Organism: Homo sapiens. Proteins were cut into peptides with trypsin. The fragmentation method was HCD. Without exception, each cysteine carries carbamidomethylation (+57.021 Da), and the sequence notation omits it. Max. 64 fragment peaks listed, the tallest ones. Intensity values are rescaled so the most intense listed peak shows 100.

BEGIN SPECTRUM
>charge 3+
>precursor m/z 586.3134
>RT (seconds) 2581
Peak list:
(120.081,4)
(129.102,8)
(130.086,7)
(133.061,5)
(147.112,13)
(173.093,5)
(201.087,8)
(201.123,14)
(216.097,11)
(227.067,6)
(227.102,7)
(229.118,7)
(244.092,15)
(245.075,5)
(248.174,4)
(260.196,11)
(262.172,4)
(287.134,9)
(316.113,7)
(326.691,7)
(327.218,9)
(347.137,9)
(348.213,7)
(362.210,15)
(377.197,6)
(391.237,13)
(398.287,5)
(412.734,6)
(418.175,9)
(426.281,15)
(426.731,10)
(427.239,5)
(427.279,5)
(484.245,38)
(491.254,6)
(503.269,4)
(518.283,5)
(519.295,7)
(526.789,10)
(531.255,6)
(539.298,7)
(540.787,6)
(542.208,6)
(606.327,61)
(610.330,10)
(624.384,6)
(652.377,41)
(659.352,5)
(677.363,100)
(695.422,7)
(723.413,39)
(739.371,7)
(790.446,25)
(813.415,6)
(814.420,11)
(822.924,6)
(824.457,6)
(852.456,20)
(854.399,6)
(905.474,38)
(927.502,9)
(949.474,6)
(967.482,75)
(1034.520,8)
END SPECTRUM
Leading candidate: LGRVPEAEDLASQMLK (very high, 99%)
Explained intensity: 82%
Residues the ladder does not order: L1-V4
Assigned peaks: 129.102 (y_1-H2O), 130.086 (y_1-NH3), 147.112 (y_1), 173.093 (int(EA-CO)), 201.087 (int(EA)), 201.123 (int(DL-CO)), 216.097 (int(SQ)), 227.067 (int(ED-H2O)), 227.102 (int(PE)), 229.118 (int(DL)), 245.075 (int(ED)), 260.196 (y_2), 262.172 (b_5^2), 287.134 (int(ASQ)), 316.113 (int(AED)), 326.691 (b_6^2), 347.137 (int(SQM)), 362.210 (b_7^2), 391.237 (y_3), 398.287 (a_4), 418.175 (int(ASQM)), 426.281 (b_4), 426.731 (b_8^2), 484.245 (b_9^2), 519.295 (y_4), 540.787 (b_10^2), 542.208 (int(PEAED)), 606.327 (y_5), 624.384 (a_6), 652.377 (b_6), 659.352 (y_6-H2O), 677.363 (y_6), 695.422 (a_7), 723.413 (b_7), 790.446 (y_7), 813.415 (y_15-H2O^2), 824.457 (a_8), 852.456 (b_8), 905.474 (y_8), 949.474 (b_9-H2O), 967.482 (b_9), 1034.520 (y_9)